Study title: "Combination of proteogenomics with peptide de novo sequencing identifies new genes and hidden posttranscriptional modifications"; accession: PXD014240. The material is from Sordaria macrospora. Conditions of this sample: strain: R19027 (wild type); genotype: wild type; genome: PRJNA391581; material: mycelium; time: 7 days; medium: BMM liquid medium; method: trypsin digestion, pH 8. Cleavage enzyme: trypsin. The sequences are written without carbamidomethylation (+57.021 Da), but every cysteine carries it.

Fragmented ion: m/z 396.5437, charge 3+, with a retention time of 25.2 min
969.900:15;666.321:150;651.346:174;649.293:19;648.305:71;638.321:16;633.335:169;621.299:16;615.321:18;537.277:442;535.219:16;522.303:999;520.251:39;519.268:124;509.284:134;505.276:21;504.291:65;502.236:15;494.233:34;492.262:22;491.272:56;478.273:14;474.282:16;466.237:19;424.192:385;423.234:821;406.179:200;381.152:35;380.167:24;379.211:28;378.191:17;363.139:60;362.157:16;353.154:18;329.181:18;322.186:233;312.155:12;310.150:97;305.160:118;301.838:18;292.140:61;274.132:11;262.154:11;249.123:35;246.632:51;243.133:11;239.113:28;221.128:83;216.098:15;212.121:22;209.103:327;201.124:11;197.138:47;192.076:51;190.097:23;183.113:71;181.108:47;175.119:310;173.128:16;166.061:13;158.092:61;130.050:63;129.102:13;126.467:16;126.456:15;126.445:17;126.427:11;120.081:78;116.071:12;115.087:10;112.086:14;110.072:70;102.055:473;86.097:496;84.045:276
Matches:
- AHTNLEVTFR, probability 99%
Modifications: none; Elemental formula: C52H82N16O16; Explained intensity: 90%; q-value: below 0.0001; Observed mass: 1186.609 Da; Residues the ladder does not order: A1-H2
Annotated peaks: 84.045 is imm. E-H2O, 86.097 is imm. L/I, 102.055 is imm. E, 110.072 is imm. H, 112.086 is imm. R-NH3, 120.081 is imm. F, 158.092 is y1-NH3, 173.128 is internal VT-CO, 175.119 is y1, 181.108 is a2, 183.113 is internal VT-H2O, 201.124 is internal VT, 209.103 is b2, 212.121 is y3++, 216.098 is internal TN, 221.128 is internal TF-CO, 239.113 is internal HT, 243.133 is internal LE, 249.123 is internal TF, 292.140 is b3-H2O, 305.160 is y2-NH3, 310.150 is b3, 322.186 is y2, 329.181 is internal TNL, 353.154 is internal HTN, 406.179 is b4-H2O, 423.234 is y3, 424.192 is b4, 466.237 is internal HTNL, 504.291 is y4-H2O, 505.276 is y4-NH3, 509.284 is a5, 519.268 is b5-H2O, 520.251 is b5-NH3, 522.303 is y4, 537.277 is b5, 633.335 is y5-H2O, 638.321 is a6, 648.305 is b6-H2O, 649.293 is b6-NH3, 651.346 is y5, 666.321 is b6